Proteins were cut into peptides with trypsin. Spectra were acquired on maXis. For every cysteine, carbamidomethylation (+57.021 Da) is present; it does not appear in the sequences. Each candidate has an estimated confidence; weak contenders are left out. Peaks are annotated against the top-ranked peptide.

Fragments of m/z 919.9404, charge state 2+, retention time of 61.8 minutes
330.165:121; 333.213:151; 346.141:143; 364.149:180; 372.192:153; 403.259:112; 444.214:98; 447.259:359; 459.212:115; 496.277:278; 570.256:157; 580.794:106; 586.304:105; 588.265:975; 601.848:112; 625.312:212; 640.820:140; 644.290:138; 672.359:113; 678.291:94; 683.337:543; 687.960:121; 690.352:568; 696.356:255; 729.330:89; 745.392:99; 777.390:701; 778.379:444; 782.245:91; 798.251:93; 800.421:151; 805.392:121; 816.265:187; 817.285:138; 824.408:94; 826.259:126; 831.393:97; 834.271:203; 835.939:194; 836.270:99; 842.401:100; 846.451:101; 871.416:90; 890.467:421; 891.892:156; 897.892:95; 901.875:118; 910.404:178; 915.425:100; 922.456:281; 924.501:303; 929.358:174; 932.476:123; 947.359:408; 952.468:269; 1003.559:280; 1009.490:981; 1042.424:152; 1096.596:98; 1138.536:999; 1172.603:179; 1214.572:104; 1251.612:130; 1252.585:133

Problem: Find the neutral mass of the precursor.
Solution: A neutral mass of 1837.866 Da follows from (m/z − 1.00728) × 2.

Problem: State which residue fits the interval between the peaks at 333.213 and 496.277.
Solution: Observed 163.064, residue mass 163.063, matched to tyrosine (Y).

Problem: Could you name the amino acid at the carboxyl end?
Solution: Lysine, K.

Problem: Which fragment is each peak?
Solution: 333.213 [y3]; 496.277 [y4]; 625.312 [y5]; 696.356 [y6]; 824.408 [y7]; 952.468 [y8]; 1009.490 [y9]; 1138.536 [y10]; 1251.612 [y11]; 372.192 [b3]; 588.265 [b5]; 1214.572 [b11]; 570.256 [b5-H2O]; 683.337 [b6-H2O]; 330.165 [internal DTL]; 346.141 [internal FDT-H2O]; 364.149 [internal FDT]

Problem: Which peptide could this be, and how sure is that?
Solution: (pyro)-QIFDTLEGQQAEYSVK
Probability correct: 99%
Also possible: none